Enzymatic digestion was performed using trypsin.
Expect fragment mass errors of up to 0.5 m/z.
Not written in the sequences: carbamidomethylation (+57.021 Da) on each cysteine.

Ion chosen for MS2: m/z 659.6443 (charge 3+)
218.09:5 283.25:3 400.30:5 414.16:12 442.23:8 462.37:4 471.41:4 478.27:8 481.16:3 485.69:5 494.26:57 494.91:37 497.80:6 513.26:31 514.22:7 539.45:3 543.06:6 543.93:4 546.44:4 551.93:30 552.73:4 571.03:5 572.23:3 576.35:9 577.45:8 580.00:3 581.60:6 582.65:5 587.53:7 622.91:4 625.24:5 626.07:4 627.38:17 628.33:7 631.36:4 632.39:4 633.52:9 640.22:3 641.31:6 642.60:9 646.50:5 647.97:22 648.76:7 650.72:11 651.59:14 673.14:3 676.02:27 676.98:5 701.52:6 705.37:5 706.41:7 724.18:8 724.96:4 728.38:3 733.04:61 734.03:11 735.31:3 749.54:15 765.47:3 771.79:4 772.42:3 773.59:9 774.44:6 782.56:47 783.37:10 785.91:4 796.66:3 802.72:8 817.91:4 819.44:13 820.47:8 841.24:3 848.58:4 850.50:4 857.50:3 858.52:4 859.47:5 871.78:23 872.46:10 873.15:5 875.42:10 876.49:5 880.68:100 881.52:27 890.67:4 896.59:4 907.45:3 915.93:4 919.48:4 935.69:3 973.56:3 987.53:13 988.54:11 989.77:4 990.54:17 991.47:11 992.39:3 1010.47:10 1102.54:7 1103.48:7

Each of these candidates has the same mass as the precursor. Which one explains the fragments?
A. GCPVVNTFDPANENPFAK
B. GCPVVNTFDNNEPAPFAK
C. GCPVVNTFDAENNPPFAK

Answer: A
Series b and y, matched ions: 21 for A, 18 for B and 18 for C.

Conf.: high
Assigned peaks:
* 414.16 = b4
* 462.37 = y4
* 494.26 = y9^2+
* 513.26 = b5
* 514.22 = b5 isotope
* 551.93 = y10^2+
* 576.35 = y5
* 627.38 = b6
* 628.33 = b6 isotope
* 676.02 = y12^2+
* 705.37 = y6
* 728.38 = b7
* 733.04 = y13^2+
* 749.54 = b14-H2O^2+
* 773.59 = y14-H2O^2+
* 782.56 = y14^2+
* 819.44 = y7
* 820.47 = y7 isotope
* 872.46 = y8-H2O
* 875.42 = b8
* 876.49 = b8 isotope
* 880.68 = y16^2+ or b16^2+
* 987.53 = y9
* 990.54 = b9
* 991.47 = b9 isotope
* 1102.54 = y10